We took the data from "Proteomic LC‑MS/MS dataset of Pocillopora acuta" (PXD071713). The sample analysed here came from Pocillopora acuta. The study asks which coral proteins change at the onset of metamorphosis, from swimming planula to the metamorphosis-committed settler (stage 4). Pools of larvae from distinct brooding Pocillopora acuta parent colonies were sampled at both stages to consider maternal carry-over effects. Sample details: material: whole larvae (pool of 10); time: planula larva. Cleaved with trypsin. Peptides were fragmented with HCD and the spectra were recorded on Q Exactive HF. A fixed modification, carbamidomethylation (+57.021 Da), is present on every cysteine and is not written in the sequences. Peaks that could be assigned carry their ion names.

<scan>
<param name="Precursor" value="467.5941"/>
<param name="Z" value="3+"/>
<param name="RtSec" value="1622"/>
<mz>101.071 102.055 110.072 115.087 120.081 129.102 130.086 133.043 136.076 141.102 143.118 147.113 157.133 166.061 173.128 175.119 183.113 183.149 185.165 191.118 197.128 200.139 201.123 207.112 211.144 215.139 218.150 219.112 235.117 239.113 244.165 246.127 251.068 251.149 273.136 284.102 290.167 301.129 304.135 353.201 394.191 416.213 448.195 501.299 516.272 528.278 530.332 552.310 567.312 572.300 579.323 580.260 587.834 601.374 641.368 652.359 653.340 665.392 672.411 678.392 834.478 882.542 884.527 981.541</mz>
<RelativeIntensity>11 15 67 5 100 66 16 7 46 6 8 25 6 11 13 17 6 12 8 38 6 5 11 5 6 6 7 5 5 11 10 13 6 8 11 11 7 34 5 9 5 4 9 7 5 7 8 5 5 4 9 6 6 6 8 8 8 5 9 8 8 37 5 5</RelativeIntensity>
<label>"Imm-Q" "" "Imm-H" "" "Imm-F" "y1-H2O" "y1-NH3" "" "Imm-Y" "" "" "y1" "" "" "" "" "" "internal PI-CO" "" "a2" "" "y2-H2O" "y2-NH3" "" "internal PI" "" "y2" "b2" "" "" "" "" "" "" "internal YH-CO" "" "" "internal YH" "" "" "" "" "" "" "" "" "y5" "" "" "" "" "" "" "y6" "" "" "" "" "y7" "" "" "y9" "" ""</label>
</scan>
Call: AFYHPIAAAQLAK 99%
PTMs: none; Elemental formula: C67H101N17O16; Theoretical neutral mass: 1399.7612 Da; Backbone bonds with an ion: 7 of 12; Precursor neutral mass: 1399.760 Da